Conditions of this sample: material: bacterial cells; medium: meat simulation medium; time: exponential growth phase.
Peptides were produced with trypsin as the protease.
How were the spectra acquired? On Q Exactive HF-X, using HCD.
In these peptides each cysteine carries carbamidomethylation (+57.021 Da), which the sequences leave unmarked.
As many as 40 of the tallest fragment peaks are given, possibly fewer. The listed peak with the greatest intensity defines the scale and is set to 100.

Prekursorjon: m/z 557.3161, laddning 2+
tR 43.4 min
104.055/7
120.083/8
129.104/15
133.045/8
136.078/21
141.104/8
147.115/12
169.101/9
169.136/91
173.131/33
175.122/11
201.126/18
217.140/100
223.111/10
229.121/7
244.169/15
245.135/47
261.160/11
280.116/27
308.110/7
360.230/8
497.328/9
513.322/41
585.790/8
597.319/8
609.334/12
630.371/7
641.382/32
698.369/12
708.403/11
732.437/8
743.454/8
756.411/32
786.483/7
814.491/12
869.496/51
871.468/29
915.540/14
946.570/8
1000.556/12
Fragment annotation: 104.055 imm. M | 175.122 y1 | 201.126 internal LD-CO | 217.140 a2 | 229.121 internal LD | 245.135 b2 | 513.322 y4 | 641.382 y5 | 698.369 b6 | 756.411 y6 | 869.496 y7
Putative IDs:
1. LMLDQPQIR | 99%
PTMs: none; Molecular formula: C48H84N14O14S; Monoisotopic mass: 1112.6012 Da; Precursor mass error: +14.7 ppm; Intensity explained: 45%; Cleavages seen: 6 of 8; Measured neutral mass: 1112.618 Da; Stretches of unproven order: L1-M2, Q7-I8